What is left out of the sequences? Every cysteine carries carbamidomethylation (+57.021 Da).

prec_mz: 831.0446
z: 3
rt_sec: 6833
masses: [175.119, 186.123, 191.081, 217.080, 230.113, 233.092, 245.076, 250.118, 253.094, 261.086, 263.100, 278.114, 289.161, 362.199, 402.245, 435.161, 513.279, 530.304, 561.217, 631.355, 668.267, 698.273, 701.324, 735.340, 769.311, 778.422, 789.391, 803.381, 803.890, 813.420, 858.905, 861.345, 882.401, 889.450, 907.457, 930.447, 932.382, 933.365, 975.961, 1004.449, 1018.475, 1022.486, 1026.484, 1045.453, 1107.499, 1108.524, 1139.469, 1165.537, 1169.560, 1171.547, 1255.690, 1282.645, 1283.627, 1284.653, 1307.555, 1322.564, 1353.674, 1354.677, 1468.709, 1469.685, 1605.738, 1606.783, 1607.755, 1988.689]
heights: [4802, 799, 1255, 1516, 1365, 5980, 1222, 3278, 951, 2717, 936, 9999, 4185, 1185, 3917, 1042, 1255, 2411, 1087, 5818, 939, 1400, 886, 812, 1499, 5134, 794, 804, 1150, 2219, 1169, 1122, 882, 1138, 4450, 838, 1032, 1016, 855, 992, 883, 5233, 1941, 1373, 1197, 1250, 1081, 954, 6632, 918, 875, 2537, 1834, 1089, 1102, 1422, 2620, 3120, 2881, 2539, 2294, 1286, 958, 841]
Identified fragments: y1 at 175.119, y3 at 289.161, y4 at 402.245, y5 at 530.304, y6 at 631.355, y7 at 778.422, y8 at 907.457, y9 at 1022.486, y10 at 1169.560, y11 at 1282.645, y12 at 1353.674, y13 at 1468.709, y14 at 1605.738, y14 2+ at 803.381, y19 2+ at 1107.499, b2 at 278.114, b11 at 1322.564, b17 2+ at 1045.453, y5-NH3 at 513.279, y8-H2O at 889.450, y15-NH3 2+ at 858.905, b2-NH3 at 261.086, b9-NH3 2+ at 561.217, a2 at 250.118, internal-TD at 217.080, internal-TQ at 230.113, internal-DE at 245.076, internal-HD at 253.094, internal-FD at 263.100, y12 isotope at 1354.677
Peptide: YNYTDTQHDALFDEFTQLGGR
Estimated probability: 0.99
Chemical formula: C110H155N29O38; Calculated mass: 2490.1088 Da; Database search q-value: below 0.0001; From protein: Metal-dependent phosphoesterase (PHP family) (Rmet_1064, Q1LPH6); Position in protein: 241-261; Order not fixed by the main ion series: Y1-N2, Y3-Q7

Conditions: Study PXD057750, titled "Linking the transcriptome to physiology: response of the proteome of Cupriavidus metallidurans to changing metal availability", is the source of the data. Organism: Cupriavidus metallidurans CH34. Recorded for this sample: medium: Tris-buffered mineral salt medium with sodium gluconate. Peptides were generated by digestion with trypsin. Fragmentation by HCD; spectra measured on Orbitrap Exploris 480.